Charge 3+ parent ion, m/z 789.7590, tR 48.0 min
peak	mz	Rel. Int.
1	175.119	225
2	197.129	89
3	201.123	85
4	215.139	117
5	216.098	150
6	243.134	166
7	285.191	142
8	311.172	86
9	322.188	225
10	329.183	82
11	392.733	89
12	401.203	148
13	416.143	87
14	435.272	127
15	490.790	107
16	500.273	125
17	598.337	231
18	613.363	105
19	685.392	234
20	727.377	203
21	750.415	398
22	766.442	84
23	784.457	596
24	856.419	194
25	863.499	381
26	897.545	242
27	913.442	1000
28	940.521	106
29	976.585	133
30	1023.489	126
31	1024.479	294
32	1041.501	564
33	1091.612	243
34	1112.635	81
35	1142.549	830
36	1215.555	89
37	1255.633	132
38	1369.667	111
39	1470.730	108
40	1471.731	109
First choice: (+57.02)-VKSLEAVITNLTQGEEYLFR
Conf.: more likely than not
Also possible: VK(+57.02)SLEAVITNLTQGEEYLFR [less likely]
These differ only in where the modification sits.
Precursor neutral mass: 2366.255 Da
Marked peaks for the first candidate: 175.119 = y1+, 197.129 = internal IT-H2O, 201.123 = internal SL, 215.139 = internal IT, 216.098 = internal TN, 243.134 = internal LE, 285.191 = b2+, 311.172 = internal ITN-H2O, 322.188 = y2+, 329.183 = internal ITN, 392.733 = b7++, 401.203 = internal SLEA, 435.272 = y3+, 490.790 = b9-H2O++, 598.337 = y4+, 613.363 = b11++, 685.392 = b6+, 727.377 = y5+, 766.442 = b7-H2O+, 784.457 = b7+, 856.419 = y6+, 897.545 = b8+, 913.442 = y7+, 1023.489 = y8-H2O+, 1024.479 = y8-NH3+, 1041.501 = y8+, 1112.635 = b10+, 1142.549 = y9+, 1255.633 = y10+, 1369.667 = y11+, 1470.730 = y12+, 1471.731 = y12+ M+1

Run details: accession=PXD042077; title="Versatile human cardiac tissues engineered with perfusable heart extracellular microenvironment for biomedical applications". The sample comes from Sus scrofa domesticus. Porcine hearts decellularized and processed to ECM hydrogel; bottom-up proteomics digestion; LC-MS/MS on Q Exactive HF. Conditions of this sample: material: decellularized heart extracellular matrix hydrogel. The digesting enzyme was trypsin. Instrument: Q Exactive HF; fragmentation: HCD.